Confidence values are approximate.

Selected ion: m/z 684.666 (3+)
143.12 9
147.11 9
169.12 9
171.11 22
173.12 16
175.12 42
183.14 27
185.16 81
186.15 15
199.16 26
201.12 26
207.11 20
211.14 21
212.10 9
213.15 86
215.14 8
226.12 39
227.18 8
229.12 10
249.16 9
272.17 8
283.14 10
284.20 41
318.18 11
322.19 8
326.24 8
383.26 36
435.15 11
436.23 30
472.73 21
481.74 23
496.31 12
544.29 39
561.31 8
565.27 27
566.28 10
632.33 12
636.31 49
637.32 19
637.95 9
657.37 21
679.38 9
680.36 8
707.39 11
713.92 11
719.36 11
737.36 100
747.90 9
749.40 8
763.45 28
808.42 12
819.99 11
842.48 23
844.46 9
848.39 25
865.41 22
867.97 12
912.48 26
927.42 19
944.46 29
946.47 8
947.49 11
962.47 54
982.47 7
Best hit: IVIGLFGDDC[Carbamidomethyl]PQTAENFR
Certainty: 99%
Formula: C90H138N24O29S
Calculated monoisotopic mass: 2050.9782 Da
Bond coverage: 10 of 17
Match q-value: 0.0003
Protein: Peptidyl-prolyl cis-trans isomerase (GSMUA_77770.1, A0A804I5X6)
Position in protein: 101-118
Observed mass: 2050.976 Da
Fragment assignments: 175.12 y1+; 283.14 y4++; 284.20 int. IGL; 318.18 int. GLF; 322.19 y2+; 326.24 b3+; 383.26 b4+; 435.15 int. FGDD; 436.23 y3+; 472.73 y8-H2O++; 481.74 y8++; 565.27 y4+; 636.31 y5+; 737.36 y6+; 848.39 y7-NH3+; 865.41 y7+; 912.48 b9-H2O+; 944.46 y8-H2O+; 962.47 y8+

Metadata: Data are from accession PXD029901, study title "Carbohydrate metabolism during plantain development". Organism: Musa AAB Group. The sample: material: fruit pulp; extract: phenol extraction, ammonium acetate precipitation, tryptic digest. The digestion used trypsin. The data come from Q Exactive.